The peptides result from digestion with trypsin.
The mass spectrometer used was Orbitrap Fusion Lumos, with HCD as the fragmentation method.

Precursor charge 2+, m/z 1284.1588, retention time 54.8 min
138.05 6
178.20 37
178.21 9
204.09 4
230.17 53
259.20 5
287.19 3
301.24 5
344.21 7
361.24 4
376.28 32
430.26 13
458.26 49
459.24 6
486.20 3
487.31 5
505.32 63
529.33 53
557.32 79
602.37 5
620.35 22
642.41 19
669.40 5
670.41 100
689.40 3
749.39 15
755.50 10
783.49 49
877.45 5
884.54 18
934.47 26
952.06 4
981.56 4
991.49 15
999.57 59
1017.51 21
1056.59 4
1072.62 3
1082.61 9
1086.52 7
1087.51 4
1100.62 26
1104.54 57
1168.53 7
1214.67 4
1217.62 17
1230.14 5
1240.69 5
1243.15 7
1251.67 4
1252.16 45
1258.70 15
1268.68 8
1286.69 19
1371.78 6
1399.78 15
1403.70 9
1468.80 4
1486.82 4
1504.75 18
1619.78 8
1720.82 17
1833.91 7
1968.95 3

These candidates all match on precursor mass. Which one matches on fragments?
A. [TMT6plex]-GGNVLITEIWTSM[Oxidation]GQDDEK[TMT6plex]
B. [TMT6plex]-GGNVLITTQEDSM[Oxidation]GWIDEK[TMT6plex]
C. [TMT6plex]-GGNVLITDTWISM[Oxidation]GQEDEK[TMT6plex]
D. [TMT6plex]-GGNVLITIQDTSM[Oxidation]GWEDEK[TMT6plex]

It's C: [TMT6plex]-GGNVLITDTWISM[Oxidation]GQEDEK[TMT6plex]. Number of matched b and y ions: 10 for A, 10 for B, 19 for C and 12 for D.

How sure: 0.99
Annotated peaks:
mz,ion
670.41,b5
557.32,b4
505.32,y2
999.57,b8
1104.54,y8-CH4SO
230.17,whole tag
529.33,a4
783.49,b6
458.26,b3
1252.16,precursor-CH4SO^2+
376.28,y1
1100.62,b9
934.47,y6
620.35,y3
1017.51,y7-CH4SO
642.41,a5
1286.69,b10
884.54,b7
1504.75,y11-CH4SO
1217.62,y9-CH4SO
1720.82,y13-CH4SO
749.39,y4
1258.70,a10
1399.78,b11
430.26,a3
755.50,a6
1082.61,b9-H2O
1403.70,y10-CH4SO
1619.78,y12-CH4SO
1268.68,b10-H2O
1168.53,y8
1833.91,y14-CH4SO
344.21,b2
1371.78,a11
877.45,y5
487.31,y2-H2O
259.20,a1
1468.80,b12-H2O
1486.82,b12
981.56,b8-H2O
287.19,b1
1072.62,a9